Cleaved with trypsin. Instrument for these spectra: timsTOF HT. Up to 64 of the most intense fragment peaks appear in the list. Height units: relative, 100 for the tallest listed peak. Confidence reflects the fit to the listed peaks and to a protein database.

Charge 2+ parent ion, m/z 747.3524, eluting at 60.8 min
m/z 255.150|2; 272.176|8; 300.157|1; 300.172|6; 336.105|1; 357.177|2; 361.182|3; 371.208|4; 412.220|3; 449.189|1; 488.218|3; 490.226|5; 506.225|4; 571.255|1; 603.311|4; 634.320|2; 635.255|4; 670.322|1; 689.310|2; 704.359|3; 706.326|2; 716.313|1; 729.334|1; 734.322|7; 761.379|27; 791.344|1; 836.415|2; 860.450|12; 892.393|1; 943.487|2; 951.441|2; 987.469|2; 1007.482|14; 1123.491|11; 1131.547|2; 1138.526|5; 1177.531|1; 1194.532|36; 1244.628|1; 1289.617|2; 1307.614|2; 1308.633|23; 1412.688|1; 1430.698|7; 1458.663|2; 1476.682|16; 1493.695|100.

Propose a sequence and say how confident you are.
WLAN[Deamidated]GDTTKPFGGE, probability 98%

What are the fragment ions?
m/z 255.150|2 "unassigned"; 272.176|8 "a2"; 300.157|1 "int. LAN[Deamidated]"; 300.172|6 "b2"; 336.105|1 "unassigned"; 357.177|2 "int. LAN[Deamidated]G"; 361.182|3 "unassigned"; 371.208|4 "b3"; 412.220|3 "unassigned"; 449.189|1 "unassigned"; 488.218|3 "y5-H2O"; 490.226|5 "unassigned"; 506.225|4 "y5"; 571.255|1 "unassigned"; 603.311|4 "unassigned"; 634.320|2 "y6"; 635.255|4 "unassigned"; 670.322|1 "unassigned"; 689.310|2 "unassigned"; 704.359|3 "unassigned"; 706.326|2 "unassigned"; 716.313|1 "unassigned"; 729.334|1 "unassigned"; 734.322|7 "unassigned"; 761.379|27 "unassigned"; 791.344|1 "unassigned"; 836.415|2 "y8"; 860.450|12 "unassigned"; 892.393|1 "unassigned"; 943.487|2 "unassigned"; 951.441|2 "y9"; 987.469|2 "unassigned"; 1007.482|14 "unassigned"; 1123.491|11 "y11"; 1131.547|2 "unassigned"; 1138.526|5 "unassigned"; 1177.531|1 "unassigned"; 1194.532|36 "y12"; 1244.628|1 "unassigned"; 1289.617|2 "b12"; 1307.614|2 "y13"; 1308.633|23 "unassigned"; 1412.688|1 "unassigned"; 1430.698|7 "unassigned"; 1458.663|2 "unassigned"; 1476.682|16 "unassigned"; 1493.695|100 "precursor".

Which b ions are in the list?
b2, b3 and b12.

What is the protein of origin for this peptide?
Uncharacterized protein (A0A6M4B9T0, Pseudomonas phage), residues 752 to 765.

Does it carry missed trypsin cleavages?
No missed cleavages.